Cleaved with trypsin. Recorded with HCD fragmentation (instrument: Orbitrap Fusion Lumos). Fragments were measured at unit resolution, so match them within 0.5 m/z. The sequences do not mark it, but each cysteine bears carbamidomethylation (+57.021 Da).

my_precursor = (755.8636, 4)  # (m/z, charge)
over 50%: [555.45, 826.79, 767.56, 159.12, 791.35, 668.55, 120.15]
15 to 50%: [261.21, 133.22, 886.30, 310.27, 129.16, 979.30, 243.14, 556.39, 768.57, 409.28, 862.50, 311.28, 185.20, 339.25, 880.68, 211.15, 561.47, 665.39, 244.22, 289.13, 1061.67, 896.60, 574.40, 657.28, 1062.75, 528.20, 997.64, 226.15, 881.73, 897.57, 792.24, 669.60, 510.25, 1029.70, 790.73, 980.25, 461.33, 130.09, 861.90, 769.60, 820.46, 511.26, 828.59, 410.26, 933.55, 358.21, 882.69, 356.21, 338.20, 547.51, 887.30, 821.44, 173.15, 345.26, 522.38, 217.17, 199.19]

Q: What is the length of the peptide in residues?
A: It contains 25 residues.

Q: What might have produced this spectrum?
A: QNLATFCQTWDDENVHKLMDLSINK, probability 98%

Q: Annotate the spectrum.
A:
120.15  imm F
129.16  y1-H2O+
159.12  imm W
226.15  b2-NH3+
243.14  b2+
261.21  y2+
338.20  b3-H2O+ or b6++
345.26  y6++
356.21  b3+
461.33  y4+
510.25  b5-H2O+
528.20  b5+
574.40  y5+
657.28  b6-H2O+
820.46  y7+
828.59  y14++
862.50  b14++
886.30  y15++
933.55  y8+
979.30  y16++
1029.70  y17++
1061.67  y9+

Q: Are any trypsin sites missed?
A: 1, after K17.

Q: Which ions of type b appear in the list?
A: b2, b3, b5 and b14.